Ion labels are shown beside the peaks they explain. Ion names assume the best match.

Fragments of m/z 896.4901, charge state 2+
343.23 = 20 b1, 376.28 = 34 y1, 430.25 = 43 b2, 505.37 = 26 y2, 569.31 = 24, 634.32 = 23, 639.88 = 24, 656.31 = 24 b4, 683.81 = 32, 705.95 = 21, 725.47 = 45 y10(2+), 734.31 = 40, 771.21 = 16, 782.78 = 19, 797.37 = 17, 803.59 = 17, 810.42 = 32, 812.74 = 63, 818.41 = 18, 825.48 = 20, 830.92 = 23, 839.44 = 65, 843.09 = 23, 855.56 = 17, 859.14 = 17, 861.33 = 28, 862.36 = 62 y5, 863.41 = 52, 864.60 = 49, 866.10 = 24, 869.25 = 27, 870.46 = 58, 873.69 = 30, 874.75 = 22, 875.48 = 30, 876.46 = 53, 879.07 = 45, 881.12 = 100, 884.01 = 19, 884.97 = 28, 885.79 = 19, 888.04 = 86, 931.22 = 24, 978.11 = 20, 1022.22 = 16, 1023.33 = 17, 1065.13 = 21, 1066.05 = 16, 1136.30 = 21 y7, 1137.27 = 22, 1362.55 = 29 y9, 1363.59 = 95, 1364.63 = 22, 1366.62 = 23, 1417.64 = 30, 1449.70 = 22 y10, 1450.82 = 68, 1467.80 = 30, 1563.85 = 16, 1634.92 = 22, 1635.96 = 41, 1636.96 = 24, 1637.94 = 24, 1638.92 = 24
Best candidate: (tmt)-LSPENC(cam)PFLEK(tmt) (99%)
Theoretical neutral mass: 1790.9643 Da
Precursor error: +0.8 ppm
Matched intensity: 16%
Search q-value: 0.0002
Measured neutral mass: 1790.966 Da
Residues the ladder does not order: P3-E4, N5-C6, P7-L9

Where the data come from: This sample is of Homo sapiens origin. Sample conditions: run type: fraction series; material: hiPSC-derived pancreatic endocrine cells and adult pancreatic islets (mixed in TMT pool); extract: basic pH reversed-phase peptide fraction. Proteolysis: trypsin. Setup: Orbitrap Fusion, CID. The fragment scans are low resolution (about ±0.5 m/z).